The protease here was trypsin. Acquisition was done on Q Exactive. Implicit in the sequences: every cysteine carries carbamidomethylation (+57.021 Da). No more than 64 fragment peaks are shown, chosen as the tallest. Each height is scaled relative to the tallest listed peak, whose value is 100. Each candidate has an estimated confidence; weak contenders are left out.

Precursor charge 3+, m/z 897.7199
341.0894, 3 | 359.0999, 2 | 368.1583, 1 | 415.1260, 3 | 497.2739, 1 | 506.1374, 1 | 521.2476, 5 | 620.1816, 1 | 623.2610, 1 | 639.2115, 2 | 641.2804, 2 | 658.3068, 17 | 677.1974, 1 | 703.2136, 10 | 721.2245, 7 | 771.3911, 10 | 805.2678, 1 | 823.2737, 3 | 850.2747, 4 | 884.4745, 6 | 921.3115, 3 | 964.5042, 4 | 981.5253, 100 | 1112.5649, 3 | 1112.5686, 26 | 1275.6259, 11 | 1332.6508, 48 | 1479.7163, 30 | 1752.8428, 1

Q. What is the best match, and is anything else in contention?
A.
1. [Gln->pyro-Glu]-QSCM[Oxidation]NTFASWFGYMPLIHSQMR	0.90

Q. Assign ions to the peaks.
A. 521.2476 -> y4; 658.3068 -> y5; 771.3911 -> y6; 884.4745 -> y7; 981.5253 -> y8; 1112.5686 -> y9; 1275.6259 -> y10; 1332.6508 -> y11; 1479.7163 -> y12; 1752.8428 -> y14; 359.0999 -> b3; 506.1374 -> b4; 620.1816 -> b5; 721.2245 -> b6; 641.2804 -> y5-NH3; 964.5042 -> y8-NH3; 341.0894 -> b3-H2O; 703.2136 -> b6-H2O; 850.2747 -> b7-H2O; 921.3115 -> b8-H2O; 368.1583 -> FGY internal

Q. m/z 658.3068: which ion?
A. The signal at m/z 658.3068 is annotated y5: the last 5 residues (HSQMR), charge 1+.

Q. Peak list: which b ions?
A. b3, b4, b5 and b6.